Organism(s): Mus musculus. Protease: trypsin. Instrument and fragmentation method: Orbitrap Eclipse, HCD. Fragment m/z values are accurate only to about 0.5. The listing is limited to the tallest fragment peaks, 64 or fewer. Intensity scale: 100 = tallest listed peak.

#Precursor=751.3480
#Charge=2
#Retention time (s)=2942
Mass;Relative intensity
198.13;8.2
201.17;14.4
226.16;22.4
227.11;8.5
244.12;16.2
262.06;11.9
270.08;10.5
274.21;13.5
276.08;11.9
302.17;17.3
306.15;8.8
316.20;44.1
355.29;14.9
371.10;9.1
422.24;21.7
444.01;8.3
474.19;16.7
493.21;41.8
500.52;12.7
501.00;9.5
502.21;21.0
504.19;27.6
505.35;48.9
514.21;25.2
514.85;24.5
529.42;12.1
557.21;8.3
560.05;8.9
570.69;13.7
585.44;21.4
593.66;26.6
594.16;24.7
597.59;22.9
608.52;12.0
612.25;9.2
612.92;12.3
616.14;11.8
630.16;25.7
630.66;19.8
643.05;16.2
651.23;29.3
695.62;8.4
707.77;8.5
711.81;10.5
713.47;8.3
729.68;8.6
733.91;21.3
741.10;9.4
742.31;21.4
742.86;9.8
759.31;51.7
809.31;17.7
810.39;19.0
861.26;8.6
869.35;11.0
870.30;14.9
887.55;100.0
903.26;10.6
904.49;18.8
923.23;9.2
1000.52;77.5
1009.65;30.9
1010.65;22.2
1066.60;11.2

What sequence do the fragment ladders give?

Neutral precursor mass: 1500.681 Da, from m/z 751.3480 at charge 2+.

y ions, from the C-terminus, starting at water plus a proton (19.018):
y2 262.06: +243.04 = a gap consistent with D + K/Q, or E + N, or G + W, or R + S
y3 422.24: +160.18 = C(+57.02)
y4 493.21: +70.97 = A
y5 630.16: +136.95 = H
y6 759.31: +129.15 = E
y7 887.55: +128.24 = K/Q
y8 1000.52: +112.97 = L/I
What is left from the last y ion to MH+: 501.17 = a gap that this step does not resolve

Beginning at a proton (1.007), read the b ions from the N-terminus:
b2 201.17: +200.16 = a gap consistent with A + E, or L/I + S, or T + V
b3 316.20: +115.03 = D
b4 502.21: +186.01 = W
b? 1009.65: +507.44 = a gap that this step does not resolve

These singly charged ions give only part of the sequence: [200.16 Da]DWL(K/Q)EHAC(+57.02)[243.04 Da]. Each L may be isoleucine.

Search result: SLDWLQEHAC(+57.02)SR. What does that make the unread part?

Gap 200.16 -> SL (200.116)
Gap 243.04 -> SR (243.133)
Peptide mass: 1500.678 Da (calculated).

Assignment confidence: 0.99
Peak identities: 262.06 = y2, 422.24 = y3, 493.21 = y4, 630.16 = y5, 759.31 = y6, 887.55 = y7, 1000.52 = y8, 501.00 = y8^2, 201.17 = b2, 316.20 = b3, 502.21 = b4, 1009.65 = b8, 505.35 = b8^2, 474.19 = a4, 1010.65 = b8 iso1